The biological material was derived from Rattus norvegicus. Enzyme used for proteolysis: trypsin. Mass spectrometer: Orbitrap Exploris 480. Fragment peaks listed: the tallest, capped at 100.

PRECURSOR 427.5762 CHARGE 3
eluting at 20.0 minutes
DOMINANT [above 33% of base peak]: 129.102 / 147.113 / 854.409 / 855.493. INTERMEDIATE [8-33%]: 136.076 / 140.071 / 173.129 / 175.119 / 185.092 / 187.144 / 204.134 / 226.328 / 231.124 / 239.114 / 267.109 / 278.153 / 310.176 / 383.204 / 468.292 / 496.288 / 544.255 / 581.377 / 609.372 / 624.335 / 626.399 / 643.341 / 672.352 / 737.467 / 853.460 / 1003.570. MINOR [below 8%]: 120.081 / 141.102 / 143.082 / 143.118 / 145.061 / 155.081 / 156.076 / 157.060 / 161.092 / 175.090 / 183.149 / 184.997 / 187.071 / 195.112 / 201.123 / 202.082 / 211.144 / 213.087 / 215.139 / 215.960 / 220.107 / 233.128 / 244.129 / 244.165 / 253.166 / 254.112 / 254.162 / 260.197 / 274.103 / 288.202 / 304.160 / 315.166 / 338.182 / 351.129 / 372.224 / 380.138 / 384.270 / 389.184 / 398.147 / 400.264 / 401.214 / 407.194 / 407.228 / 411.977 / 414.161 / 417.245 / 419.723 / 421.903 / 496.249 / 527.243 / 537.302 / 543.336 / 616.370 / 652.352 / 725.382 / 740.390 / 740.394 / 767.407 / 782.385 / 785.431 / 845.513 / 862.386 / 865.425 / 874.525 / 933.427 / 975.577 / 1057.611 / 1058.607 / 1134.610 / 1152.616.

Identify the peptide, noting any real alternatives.
RPEILKHEMK (confidence 99%)

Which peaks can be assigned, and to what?
y1-H2O 129.102, y1 147.113, b2 254.162, y2 278.153, int. HEM-H2O 380.138, b3 383.204, y3-H2O 389.184, int. HEM 398.147, y3 407.194, p-NH3^3 421.903, a4 468.292, b4 496.288, y4 544.255, a5 581.377, b5 609.372, y5 672.352, b6 737.467, y6 785.431, b7 874.525, a8 975.577, b8 1003.570, b9 1134.610

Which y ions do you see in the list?
y1, y2, y3, y4, y5 and y6.

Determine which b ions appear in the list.
b2, b3, b4, b5, b6, b7, b8 and b9.

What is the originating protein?
AP-1 complex subunit beta-1 (Ap1b1, P52303), residues 313 to 322.

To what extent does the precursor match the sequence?
Calculation gives m/z 427.5763, hence an error of -0.2 ppm.